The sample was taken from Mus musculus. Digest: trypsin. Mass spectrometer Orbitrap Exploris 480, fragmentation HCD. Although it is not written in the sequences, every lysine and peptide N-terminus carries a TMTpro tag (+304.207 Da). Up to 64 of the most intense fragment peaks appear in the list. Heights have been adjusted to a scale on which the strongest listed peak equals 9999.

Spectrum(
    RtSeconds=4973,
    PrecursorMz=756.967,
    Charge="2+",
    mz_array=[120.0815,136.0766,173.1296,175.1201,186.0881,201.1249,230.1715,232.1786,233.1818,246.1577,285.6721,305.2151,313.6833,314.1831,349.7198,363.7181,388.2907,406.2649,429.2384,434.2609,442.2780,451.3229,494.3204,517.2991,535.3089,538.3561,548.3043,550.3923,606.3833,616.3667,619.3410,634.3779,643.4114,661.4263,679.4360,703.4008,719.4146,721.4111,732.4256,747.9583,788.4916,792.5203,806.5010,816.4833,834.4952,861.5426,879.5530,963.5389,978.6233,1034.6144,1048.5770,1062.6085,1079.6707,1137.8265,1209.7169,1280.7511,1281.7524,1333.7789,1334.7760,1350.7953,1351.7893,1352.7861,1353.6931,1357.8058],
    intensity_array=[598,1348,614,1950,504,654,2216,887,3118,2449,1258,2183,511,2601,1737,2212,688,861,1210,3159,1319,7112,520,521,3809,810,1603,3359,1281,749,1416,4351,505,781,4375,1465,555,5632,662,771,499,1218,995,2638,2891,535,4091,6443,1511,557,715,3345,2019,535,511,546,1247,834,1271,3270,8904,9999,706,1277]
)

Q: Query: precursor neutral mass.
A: 1511.919 Da, where the mass equals 2 times (m/z − 1.00728).

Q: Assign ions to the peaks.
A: 451.3229 = y1 +K | 550.3923 = y2 +V | 679.4360 = y3 +E | 792.5203 = y4 +I | 879.5530 = y5 +S | 978.6233 = y6 +V | 1079.6707 = y7 +T | 434.2609 = b1 +E | 535.3089 = b2 +T | 634.3779 = b3 +V | 721.4111 = b4 +S | 834.4952 = b5 +I | 963.5389 = b6 +E | 1062.6085 = b7 +V | 661.4263 = y3-H2O | 861.5426 = y5-H2O | 517.2991 = b2-H2O | 616.3667 = b3-H2O | 703.4008 = b4-H2O | 816.4833 = b5-H2O | 406.2649 = a1 | 606.3833 = a3 | 806.5010 = a5 | 1034.6144 = a7 | 747.9583 = parent-H2O++ | 173.1296 = internal TV-CO | 201.1249 = internal TV | 429.2384 = internal VSIE | 305.2151 = intact tag

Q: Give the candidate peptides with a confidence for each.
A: ETVSIEVK
Match confidence: secure, 99%

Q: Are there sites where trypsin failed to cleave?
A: The peptide contains none.

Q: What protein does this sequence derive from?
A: Methyl-CpG-binding protein 2 (Mecp2, Q9Z2D6), residues 310 to 317.

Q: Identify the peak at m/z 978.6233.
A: Ion: y6. m/z: 978.6233. Corresponds to the last 6 residues (VSIEVK), charge 1+.

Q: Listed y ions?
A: y1, y2, y3, y4, y5, y6 and y7.